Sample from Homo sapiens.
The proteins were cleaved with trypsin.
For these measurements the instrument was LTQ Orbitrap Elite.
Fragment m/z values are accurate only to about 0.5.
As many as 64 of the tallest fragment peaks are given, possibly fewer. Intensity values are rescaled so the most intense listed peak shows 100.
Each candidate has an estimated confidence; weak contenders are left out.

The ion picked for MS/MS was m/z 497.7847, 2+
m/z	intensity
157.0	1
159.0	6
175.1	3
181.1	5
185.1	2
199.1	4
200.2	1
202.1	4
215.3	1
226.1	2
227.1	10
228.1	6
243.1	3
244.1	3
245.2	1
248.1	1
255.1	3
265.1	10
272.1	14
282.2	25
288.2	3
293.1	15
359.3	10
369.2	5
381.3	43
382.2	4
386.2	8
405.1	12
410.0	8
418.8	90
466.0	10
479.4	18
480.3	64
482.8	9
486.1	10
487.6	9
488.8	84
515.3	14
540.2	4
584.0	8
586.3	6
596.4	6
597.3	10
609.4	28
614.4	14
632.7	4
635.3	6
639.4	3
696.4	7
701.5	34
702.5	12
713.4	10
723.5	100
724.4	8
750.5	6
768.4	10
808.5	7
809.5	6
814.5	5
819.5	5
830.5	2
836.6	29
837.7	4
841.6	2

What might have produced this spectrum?
SAINEVVTR(+6.02)
Estimated confidence: very strong, 99%

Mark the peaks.
181.1 -> y1, 282.2 -> y2, 381.3 -> y3, 480.3 -> y4, 609.4 -> y5, 723.5 -> y6, 836.6 -> y7, 418.8 -> y7^2+, 159.0 -> b2, 272.1 -> b3, 386.2 -> b4, 515.3 -> b5, 614.4 -> b6, 713.4 -> b7, 814.5 -> b8, 819.5 -> y7-NH3, 369.2 -> b4-NH3, 596.4 -> b6-H2O, 597.3 -> b6-NH3, 696.4 -> b7-NH3, 244.1 -> a3, 488.8 -> parent-H2O^2+, 382.2 -> y3 isotope, 724.4 -> y6 isotope, 837.7 -> y7 isotope

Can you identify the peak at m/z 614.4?
That peak, m/z 614.4, is b6: the first 6 residues (SAINEV), charge 1+.

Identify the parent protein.
Large ribosomal subunit protein eL31 (RPL31, P62899), residues 15 to 23.

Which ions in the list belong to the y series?
y1, y2, y3, y4, y5, y6 and y7.

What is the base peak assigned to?
Ion: y6. m/z: 723.5. Corresponds to the last 6 residues (NEVVTR), charge 1+.